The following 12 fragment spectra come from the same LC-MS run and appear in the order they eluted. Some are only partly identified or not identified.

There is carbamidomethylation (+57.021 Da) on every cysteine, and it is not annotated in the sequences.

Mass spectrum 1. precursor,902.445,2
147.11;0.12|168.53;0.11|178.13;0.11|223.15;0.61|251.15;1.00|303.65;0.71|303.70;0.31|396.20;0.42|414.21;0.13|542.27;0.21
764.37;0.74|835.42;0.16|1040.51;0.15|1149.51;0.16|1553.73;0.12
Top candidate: HLYQLANEAPNQFMK - 0.90
Matched peaks: y1 at 147.11, a2 at 223.15, b2 at 251.15, b3-18 at 396.20, b3 at 414.21, b4 at 542.27, y6 at 764.37, b9 at 1040.51, y13 at 1553.73

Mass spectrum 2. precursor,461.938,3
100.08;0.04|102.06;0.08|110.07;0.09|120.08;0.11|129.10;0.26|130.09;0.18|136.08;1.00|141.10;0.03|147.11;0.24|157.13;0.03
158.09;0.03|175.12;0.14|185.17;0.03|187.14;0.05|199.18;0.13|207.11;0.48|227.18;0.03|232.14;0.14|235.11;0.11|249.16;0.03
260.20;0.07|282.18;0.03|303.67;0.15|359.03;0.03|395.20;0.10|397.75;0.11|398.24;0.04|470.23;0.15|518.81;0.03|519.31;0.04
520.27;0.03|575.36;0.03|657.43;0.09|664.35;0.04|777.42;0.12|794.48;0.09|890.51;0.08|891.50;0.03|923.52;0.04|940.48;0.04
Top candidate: AYLLEHGVQLIK - 0.99
Matched peaks: E immonium at 102.06, H immonium at 110.07, y1-18 at 129.10, y1-17 at 130.09, Y immonium at 136.08, y1 at 147.11, y3^2 at 187.14, internal LL-28 at 199.18, a2 at 207.11, internal LL at 227.18, b2 at 235.11, y2 at 260.20, y7^2 at 397.75, y9^2 at 518.81, y9^2+i at 519.31, y10^2 at 575.36, y6 at 657.43, y7 at 794.48, y8 at 923.52

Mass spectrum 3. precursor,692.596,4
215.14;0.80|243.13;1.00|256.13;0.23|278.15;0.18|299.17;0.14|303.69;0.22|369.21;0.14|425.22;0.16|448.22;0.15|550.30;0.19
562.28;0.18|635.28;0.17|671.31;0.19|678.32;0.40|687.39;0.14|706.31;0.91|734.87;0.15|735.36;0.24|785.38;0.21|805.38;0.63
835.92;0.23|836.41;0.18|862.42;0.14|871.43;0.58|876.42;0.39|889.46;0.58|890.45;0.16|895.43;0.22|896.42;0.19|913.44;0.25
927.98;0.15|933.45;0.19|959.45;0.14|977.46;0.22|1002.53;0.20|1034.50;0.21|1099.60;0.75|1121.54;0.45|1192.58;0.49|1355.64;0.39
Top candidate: LELGQGNNSIATTLYASSQKEHFMK - 0.99
Matched peaks: a2 at 215.14, b2 at 243.13, y2 at 278.15, internal LGQ at 299.17, y3 at 425.22, y4 at 562.28, y11^2 at 678.32, y12^2 at 734.87, y12^2+i at 735.36, y13^2 at 785.38, y14^2 at 835.92, y15-18^2 at 862.42, y15^2 at 871.43, b9-18 at 895.43, b9-17 at 896.42, b9 at 913.44, y16^2 at 927.98, y8 at 1034.50, y9 at 1121.54, y10 at 1192.58, y11 at 1355.64

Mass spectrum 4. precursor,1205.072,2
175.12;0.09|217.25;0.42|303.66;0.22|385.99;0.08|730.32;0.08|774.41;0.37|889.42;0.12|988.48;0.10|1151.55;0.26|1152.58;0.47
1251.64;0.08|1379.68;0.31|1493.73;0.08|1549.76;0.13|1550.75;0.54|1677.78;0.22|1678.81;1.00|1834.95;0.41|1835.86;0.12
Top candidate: no confident match

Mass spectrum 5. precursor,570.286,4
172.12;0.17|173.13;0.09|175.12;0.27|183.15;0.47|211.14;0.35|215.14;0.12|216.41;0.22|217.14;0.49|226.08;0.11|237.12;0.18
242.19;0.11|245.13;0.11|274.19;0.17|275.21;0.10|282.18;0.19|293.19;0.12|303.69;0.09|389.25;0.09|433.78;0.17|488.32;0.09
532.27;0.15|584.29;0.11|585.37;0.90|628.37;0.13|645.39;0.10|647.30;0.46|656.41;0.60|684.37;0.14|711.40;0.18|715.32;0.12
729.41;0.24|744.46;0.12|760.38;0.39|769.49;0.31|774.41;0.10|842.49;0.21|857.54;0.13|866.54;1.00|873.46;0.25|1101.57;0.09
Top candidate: MLENQDYQFDHLVEQLKK - 0.90
Matched peaks: a2 at 217.14, b2 at 245.13, y2 at 275.21, y5-17 at 628.37, y5 at 645.39, y11-17^2 at 684.37, y6 at 744.46, y12^2 at 774.41, y7 at 857.54
Probably mixed in: TYSAQTALLIDEEVR/3 at m/z 570.30, with y1 at 175.12, y2 at 274.19, y4 at 532.27, y5 at 647.30, y6 at 760.38, y7 at 873.46

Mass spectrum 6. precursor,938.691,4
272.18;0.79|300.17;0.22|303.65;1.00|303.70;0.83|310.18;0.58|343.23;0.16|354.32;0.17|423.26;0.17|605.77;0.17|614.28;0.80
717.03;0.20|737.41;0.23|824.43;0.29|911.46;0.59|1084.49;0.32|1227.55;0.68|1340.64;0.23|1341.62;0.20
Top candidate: WIAANHNYQEIMLGYSDSNKDGGYLSSGWALYK - 0.90
Matched peaks: a2 at 272.18, b2 at 300.17, y2 at 310.18, y3 at 423.26, b10-17^2 at 605.77, b10^2 at 614.28, y6 at 737.41, y7 at 824.43, y8 at 911.46, y20^2 at 1084.49, b10 at 1227.55, b11 at 1340.64

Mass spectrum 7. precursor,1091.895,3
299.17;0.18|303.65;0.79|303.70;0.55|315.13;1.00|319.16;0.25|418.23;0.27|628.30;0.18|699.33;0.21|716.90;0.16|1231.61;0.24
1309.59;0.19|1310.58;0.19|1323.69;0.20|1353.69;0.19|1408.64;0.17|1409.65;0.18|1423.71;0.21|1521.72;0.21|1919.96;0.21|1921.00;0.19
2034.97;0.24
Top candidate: not identified

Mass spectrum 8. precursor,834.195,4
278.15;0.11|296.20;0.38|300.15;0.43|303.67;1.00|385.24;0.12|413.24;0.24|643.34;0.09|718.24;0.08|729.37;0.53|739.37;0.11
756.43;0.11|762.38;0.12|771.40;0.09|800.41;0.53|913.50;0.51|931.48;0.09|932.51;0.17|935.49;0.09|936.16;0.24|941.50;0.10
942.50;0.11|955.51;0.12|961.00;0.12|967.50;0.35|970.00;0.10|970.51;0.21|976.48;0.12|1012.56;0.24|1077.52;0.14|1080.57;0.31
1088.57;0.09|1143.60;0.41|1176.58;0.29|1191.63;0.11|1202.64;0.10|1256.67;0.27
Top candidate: none found

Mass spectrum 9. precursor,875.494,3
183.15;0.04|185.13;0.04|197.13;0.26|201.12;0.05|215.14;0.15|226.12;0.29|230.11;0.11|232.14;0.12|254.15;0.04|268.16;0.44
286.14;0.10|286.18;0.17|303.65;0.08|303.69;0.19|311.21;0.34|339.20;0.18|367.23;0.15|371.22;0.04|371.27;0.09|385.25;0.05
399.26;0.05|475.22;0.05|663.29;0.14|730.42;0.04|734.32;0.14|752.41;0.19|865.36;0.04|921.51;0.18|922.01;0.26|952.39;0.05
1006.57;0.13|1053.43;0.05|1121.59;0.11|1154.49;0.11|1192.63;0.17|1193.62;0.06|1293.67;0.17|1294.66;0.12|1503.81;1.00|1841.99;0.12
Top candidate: LTAIVEGVPAGLPLTADYINAELKR - 0.90
Matched peaks: internal AI at 185.13, b2-18 at 197.13, b2 at 215.14, internal PAG at 226.12, internal GVP at 254.15, b3-18 at 268.16, internal VEG at 286.14, b3 at 286.18, internal PAGL at 339.20, b4 at 399.26, y6 at 730.42, y13^2 at 752.41, y17^2 at 921.51, y17^2+i at 922.01, y8 at 1006.57, y9 at 1121.59, y10 at 1192.63, y11 at 1293.67, y13 at 1503.81, y17 at 1841.99

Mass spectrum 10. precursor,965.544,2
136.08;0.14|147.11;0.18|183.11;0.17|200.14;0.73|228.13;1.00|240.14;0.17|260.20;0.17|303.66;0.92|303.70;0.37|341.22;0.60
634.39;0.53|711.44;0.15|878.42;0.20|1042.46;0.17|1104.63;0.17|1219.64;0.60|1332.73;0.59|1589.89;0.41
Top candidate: NLIEKIDDEIIGGFIIK - 0.99
Matched peaks: y1 at 147.11, a2 at 200.14, b2 at 228.13, y2 at 260.20, b3 at 341.22, y6 at 634.39, b6 at 711.44, y10 at 1104.63, y11 at 1219.64, y12 at 1332.73, y14 at 1589.89

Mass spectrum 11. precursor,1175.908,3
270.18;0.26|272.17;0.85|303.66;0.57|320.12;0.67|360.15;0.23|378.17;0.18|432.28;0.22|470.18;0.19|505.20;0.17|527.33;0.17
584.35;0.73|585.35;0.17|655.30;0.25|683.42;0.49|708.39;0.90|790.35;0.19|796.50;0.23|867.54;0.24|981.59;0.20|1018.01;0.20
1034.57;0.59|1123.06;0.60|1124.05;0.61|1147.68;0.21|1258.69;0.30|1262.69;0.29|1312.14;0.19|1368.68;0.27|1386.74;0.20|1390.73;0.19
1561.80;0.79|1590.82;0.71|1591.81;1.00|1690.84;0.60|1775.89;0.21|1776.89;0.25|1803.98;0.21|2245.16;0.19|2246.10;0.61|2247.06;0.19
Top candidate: no confident match

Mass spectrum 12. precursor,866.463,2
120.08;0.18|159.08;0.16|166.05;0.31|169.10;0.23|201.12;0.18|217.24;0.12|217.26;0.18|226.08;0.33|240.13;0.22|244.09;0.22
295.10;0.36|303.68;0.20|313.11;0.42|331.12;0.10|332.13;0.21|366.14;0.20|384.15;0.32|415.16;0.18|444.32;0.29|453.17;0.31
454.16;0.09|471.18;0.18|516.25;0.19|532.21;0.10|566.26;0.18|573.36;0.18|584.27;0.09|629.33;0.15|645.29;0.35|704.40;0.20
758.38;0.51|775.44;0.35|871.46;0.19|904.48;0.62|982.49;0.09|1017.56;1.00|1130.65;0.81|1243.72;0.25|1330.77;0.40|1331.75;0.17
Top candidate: ENSASLIIEAMEALIK - 0.99
Matched peaks: internal SA at 159.08, internal SL at 201.12, b2-18 at 226.08, b2 at 244.09, b3-18 at 313.11, b3 at 331.12, internal EAM at 332.13, b4-18 at 384.15, y4 at 444.32, b5-18 at 471.18, y5 at 573.36, b6-18 at 584.27, y6 at 704.40, y7 at 775.44, y8 at 904.48, y9 at 1017.56, y10 at 1130.65, y11 at 1243.72, y12 at 1330.77

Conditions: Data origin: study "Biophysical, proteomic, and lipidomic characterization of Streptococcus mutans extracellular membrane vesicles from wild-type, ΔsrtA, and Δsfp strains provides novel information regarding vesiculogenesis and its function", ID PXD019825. The sample was prepared from Streptococcus mutans serotype C. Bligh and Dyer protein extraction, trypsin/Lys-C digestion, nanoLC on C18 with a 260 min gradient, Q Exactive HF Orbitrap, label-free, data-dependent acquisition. Sample conditions: material: cytoplasmic membrane; medium: Terleckyj defined medium; genotype: wild type. Proteins were subjected to digestion with trypsin. Spectra were acquired on Q Exactive HF.